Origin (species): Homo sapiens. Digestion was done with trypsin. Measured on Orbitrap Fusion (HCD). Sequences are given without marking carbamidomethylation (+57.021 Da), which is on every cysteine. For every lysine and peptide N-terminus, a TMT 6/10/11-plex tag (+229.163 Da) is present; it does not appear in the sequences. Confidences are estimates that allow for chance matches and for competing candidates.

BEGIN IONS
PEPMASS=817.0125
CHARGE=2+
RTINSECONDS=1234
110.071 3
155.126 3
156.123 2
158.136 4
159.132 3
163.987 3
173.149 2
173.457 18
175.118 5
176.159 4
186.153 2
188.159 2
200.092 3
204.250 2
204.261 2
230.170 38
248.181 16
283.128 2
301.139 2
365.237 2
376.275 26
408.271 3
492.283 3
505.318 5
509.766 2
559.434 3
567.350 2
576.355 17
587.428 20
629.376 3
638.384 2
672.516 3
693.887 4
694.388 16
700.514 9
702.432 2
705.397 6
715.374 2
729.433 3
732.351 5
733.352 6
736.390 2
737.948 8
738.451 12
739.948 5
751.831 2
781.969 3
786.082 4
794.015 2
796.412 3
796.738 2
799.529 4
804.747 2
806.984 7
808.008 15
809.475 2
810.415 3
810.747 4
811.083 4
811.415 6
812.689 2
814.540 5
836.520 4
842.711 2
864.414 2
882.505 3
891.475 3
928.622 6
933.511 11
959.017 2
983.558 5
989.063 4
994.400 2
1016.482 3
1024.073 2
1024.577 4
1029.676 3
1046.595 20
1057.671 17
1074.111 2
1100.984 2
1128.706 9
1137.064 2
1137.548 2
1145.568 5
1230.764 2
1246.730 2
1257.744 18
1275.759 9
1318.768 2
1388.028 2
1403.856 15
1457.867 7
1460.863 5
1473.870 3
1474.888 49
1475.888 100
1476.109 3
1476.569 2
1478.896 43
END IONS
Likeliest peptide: KIDLEAEK, almost certain, 99%
PTMs: only the fixed ones
Elemental formula: C65[13C]12H132N13[15N]3O21
Theoretical neutral mass: 1632.0067 Da
Bonds covered: 6 of 7
From protein: NHL repeat-containing protein 2 (NHLRC2, Q8NBF2)
Residues: 303-310
Precursor neutral mass: 1632.010 Da
Order not shown by the fragments: D3-L4
Fragment matches:
ion	m/z
tag ion	230.170
y_1	376.275
y_2	505.318
a_1	559.434
y_3	576.355
b_1	587.428
b_7 2+	629.376
a_2	672.516
b_2	700.514
y_4	705.397
prec-H2O 2+	808.008
b_4	928.622
y_6	933.511
a_5	1029.676
y_7	1046.595
b_5	1057.671
b_6	1128.706
b_7	1257.744